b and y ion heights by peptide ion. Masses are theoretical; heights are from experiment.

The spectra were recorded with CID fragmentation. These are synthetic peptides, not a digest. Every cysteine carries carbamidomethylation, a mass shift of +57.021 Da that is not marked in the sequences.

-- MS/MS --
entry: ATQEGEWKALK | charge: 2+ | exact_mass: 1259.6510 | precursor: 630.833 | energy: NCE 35
 m/z (Th)     Abund assignment
  260.197        21       y2+
  301.151         4       b3+
  323.208         1      y5++
  331.234        24       y3+
  416.240         3      y7++
  430.193        19       b4+
  459.329        15       y4+
  465.719         3      b8++
  480.761         3      y8++
  487.215         9       b5+
  501.238        12      b9++
  544.790        48      y9++
  557.780        33     b10++
  595.314        68     y10++
  616.257        13       b6+
  645.408        37       y5+
  774.451        15       y6+
  802.337        11       b7+
  831.472       100       y7+
  930.432         8       b8+
  960.515        59       y8+
 1001.469        27       b9+
 1088.573        13       y9+
 1114.553        75      b10+

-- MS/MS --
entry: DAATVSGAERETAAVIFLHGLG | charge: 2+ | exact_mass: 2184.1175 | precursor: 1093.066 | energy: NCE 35
 m/z (Th)     Abund assignment
  383.204        12       y4+
  496.288         6       y5+
  544.254         1     b11++
  549.819         2     y11++
  594.778         2     b12++
  630.297         6     b13++
  643.356        15       y6+
  665.815        19     b14++
  673.315         1       b8+
  692.391         2     y13++
  715.350        16     b15++
  756.440        17       y7+
  771.892        11     b16++
  792.431         2     y15++
  802.358         2       b9+
  820.941         2     y16++
  845.426         8     b17++
  855.509         8       y8+
  864.457         5     y17++
  901.968         4     b18++
  913.992         4     y18++
  926.546         9       y9+
  958.459         7      b10+
  964.515         4     y19++
  970.497        47     b19++
  997.583        11      y10+
  999.008        65     b20++
 1000.034        51     y20++
 1035.553        39     y21++
 1055.550       100     b21++
 1188.549         5      b12+
 1227.673         2      y12+
 1259.586        12      b13+
 1330.623        18      b14+
 1383.774         6      y13+
 1429.692        41      b15+
 1512.817         2      y14+
 1542.776        42      b16+
 1583.854         1      y15+
 1640.875         2      y16+
 1689.844        21      b17+
 1727.907         4      y17+
 1802.928        58      b18+

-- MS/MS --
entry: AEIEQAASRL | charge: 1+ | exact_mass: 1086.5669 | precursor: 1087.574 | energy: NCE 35
 m/z (Th)     Abund assignment
  446.272         2       y4+
  517.309         4       y5+
  571.272         4       b5+
  642.309         7       b6+
  645.368        52       y6+
  713.346         6       b7+
  774.410        15       y7+
  800.378         4       b8+
  887.495       100       y8+
  956.480        31       b9+

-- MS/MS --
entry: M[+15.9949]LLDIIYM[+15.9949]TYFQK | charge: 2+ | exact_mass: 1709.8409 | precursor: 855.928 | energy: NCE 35
 m/z (Th)     Abund assignment
  261.127         5       b2+
  275.171         5       y2+
  374.211        21       b3+
  422.240        26       y3+
  489.238        32       b4+
  585.303        30       y4+
  602.322        34       b5+
  611.812         1      y9++
  669.326         2     y10++
  686.351        26       y5+
  715.406        33       b6+
  725.868         4     y11++
  782.410         2     y12++
  833.386        38       y6+
  878.469         9       b7+
  996.450       100       y7+
 1025.505        14       b8+
 1109.534        79       y8+
 1126.552        14       b9+
 1222.618        21       y9+
 1289.616        16      b10+
 1337.645        36      y10+
 1436.684         9      b11+
 1450.729        16      y11+
 1564.743         8      b12+

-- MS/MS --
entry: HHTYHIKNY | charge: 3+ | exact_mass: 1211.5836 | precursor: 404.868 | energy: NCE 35
 m/z (Th)     Abund assignment
  138.066         2      b2++
  182.081        20       y1+
  270.122         2      b4++
  275.125        31       b2+
  296.124        12       y2+
  337.685        59      y5++
  338.651        71      b5++
  376.173         6       b3+
  395.193        16      b6++
  419.216         2      y6++
  424.219        18       y3+
  459.241        35      b7++
  469.740        27      y7++
  516.262        61      b8++
  537.303        47       y4+
  538.270       100      y8++
  539.236        22       b4+
  674.362        14       y5+
  676.295        10       b5+
  789.379         8       b6+

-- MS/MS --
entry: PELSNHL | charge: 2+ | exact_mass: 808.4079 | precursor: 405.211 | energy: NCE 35
 m/z (Th)     Abund assignment
  132.102         4       y1+
  227.103        53       b2+
  269.161         7       y2+
  340.187        88       b3+
  383.204         5       y3+
  470.236        21       y4+
  541.262        12       b5+
  583.320       100       y5+
  678.321        12       b6+
  712.362        20       y6+

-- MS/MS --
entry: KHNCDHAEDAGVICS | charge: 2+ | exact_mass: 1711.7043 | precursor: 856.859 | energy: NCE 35
 m/z (Th)     Abund assignment
  266.161         4       b2+
  379.165        11       y3+
  380.204         3       b3+
  535.254         2       y5+
  540.235         2       b4+
  554.217         2      b9++
  589.736         3     b10++
  606.292        10       y6+
  618.247         6     b11++
  655.262        18       b5+
  667.781        49     b12++
  721.319         5       y7+
  724.282       100     y13++
  792.321        31       b6+
  804.338        99     b14++
  863.358         2       b7+
  921.398         2       y9+
  992.400        14       b8+
 1058.457         8      y10+
 1107.427        34       b9+
 1173.484         2      y11+
 1178.464         7      b10+
 1235.486         5      b11+
 1333.515         3      y12+
 1334.554        42      b12+
 1447.558        24      y13+
 1584.617         1      y14+

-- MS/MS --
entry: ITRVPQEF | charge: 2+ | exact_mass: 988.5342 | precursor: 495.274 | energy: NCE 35
 m/z (Th)     Abund assignment
  166.086         9       y1+
  215.139         5       b2+
  295.129         7       y2+
  348.214         7      b6++
  371.240         9       b3+
  412.735       100      b7++
  423.187         1       y3+
  470.309        43       b4+
  520.240        32       y4+
  567.361         3       b5+
  619.309         7       y5+
  695.420        38       b6+
  775.410        11       y6+
  824.462        24       b7+
  876.457         5       y7+